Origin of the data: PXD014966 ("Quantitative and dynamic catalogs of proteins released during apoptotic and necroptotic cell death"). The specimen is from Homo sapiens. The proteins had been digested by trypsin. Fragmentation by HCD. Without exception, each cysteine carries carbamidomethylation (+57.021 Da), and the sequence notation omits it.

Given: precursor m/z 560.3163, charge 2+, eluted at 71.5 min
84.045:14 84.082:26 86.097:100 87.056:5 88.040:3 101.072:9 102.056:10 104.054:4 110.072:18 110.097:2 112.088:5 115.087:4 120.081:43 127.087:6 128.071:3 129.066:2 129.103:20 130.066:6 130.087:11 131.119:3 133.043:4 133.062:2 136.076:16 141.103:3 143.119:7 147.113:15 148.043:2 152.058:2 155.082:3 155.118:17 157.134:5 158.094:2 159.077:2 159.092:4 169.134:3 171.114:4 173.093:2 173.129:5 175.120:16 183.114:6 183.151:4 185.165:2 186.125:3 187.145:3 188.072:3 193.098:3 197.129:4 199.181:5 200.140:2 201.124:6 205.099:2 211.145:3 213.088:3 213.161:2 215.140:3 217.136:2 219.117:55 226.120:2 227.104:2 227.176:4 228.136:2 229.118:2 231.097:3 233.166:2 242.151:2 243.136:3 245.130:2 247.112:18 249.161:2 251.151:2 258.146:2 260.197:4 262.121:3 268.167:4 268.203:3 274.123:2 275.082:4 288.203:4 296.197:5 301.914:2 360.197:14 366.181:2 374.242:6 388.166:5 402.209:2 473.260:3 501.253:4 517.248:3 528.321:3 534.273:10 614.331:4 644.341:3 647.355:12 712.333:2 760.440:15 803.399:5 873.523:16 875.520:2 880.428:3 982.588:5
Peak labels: 147.113 (y1); 260.197 (y2); 374.242 (y3); 534.273 (y4); 647.355 (y5); 760.440 (y6); 873.523 (y7); 247.112 (b2); 360.197 (b3); 129.103 (y1-H2O); 130.087 (y1-NH3); 517.248 (y4-NH3); 183.114 (b2-CH4SO); 296.197 (b3-CH4SO); 219.117 (a2); 528.321 (prec-CH4SO++); 388.166 (internal LCN); 501.253 (internal LLCN); 84.082 (immonium K-NH3); 86.097 (immonium L/I); 87.056 (immonium N); 104.054 (immonium M); 133.043 (immonium C(cam))
Top candidate: M(+15.99)VILLCNLK (prob. 99%)
Molecular formula: C49H90N12O13S2; Monoisotopic mass: 1118.6192 Da; Error: -1.0 ppm; Source protein: Aminoacyl tRNA synthase complex-interacting multifunctional protein 1 (AIMP1, Q12904); Location: 206-214; Organism: Homo sapiens; Residues whose order the peaks leave open: M1-V2